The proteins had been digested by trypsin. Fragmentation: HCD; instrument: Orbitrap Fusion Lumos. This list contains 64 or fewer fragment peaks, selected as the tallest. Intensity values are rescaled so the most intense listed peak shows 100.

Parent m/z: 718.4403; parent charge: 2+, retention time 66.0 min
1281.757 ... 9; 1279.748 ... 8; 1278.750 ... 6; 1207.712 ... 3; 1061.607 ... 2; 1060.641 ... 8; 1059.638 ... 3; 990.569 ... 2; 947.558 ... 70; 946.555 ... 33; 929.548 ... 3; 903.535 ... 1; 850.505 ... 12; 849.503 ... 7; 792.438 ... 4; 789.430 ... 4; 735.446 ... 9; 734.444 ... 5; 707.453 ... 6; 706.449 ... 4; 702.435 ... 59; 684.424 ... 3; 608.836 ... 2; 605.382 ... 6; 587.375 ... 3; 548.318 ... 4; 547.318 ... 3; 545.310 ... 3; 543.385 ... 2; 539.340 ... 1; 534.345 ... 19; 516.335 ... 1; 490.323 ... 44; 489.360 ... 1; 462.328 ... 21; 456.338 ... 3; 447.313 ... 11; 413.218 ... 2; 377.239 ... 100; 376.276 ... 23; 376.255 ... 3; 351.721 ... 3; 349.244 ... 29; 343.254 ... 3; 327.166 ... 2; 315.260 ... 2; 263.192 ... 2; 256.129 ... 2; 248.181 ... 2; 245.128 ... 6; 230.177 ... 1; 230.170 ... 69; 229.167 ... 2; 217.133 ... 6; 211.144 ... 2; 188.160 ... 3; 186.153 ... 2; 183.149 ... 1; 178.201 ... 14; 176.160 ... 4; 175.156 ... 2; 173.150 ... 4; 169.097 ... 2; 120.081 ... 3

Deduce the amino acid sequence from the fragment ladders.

The precursor ion at m/z 718.4403 carries charge 2+, so its neutral mass is 1434.866 Da.

y ladder as read from the C-terminus, with water plus a proton (19.018) as the base:
y1 376.276: +357.258 = K(+229.16)
y2 447.313: +71.037 = A
y3 534.345: +87.032 = S
y4 605.382: +71.037 = A
y5 702.435: +97.053 = P
y6 849.503: +147.068 = F
y7 946.555: +97.052 = P
y8 1059.638: +113.083 = L/I
Remaining mass between the last y ion and MH+: 376.24 = F with the terminal +229.16

Reading from the N-terminal end, the b series starts at a proton (1.007):
b1 377.239: +376.232 = F with the terminal +229.16
b2 490.323: +113.084 = L/I
b3 587.375: +97.052 = P
b4 734.444: +147.069 = F

The peptide that matches is (tmt)-FIPFPASAK(tmt), with a calculated mass of 1434.864 Da. The ladders do not distinguish L from I.

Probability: 99%
Matched peaks: y1 +K(tmt) (376.276) | y2 +A (447.313) | y3 +S (534.345) | y4 +A (605.382) | y5 +P (702.435) | y5^2 (351.721) | y6 +F (849.503) | y7 +P (946.555) | y8 +I (1059.638) | b1 +(tmt)-F (377.239) | b2 +I (490.323) | b3 +P (587.375) | b4 +F (734.444) | y3-H2O (516.335) | y5-H2O (684.424) | a1 (349.244) | a2 (462.328) | a4 (706.449) | internal-PA (169.097) | internal-IP-CO (183.149) | internal-IP (211.144) | internal-PF-CO (217.133) | internal-PF (245.128) | internal-PAS (256.129) | internal-PASA (327.166) | internal-PFPA (413.218) | immonium F (120.081) | tag ion (230.170)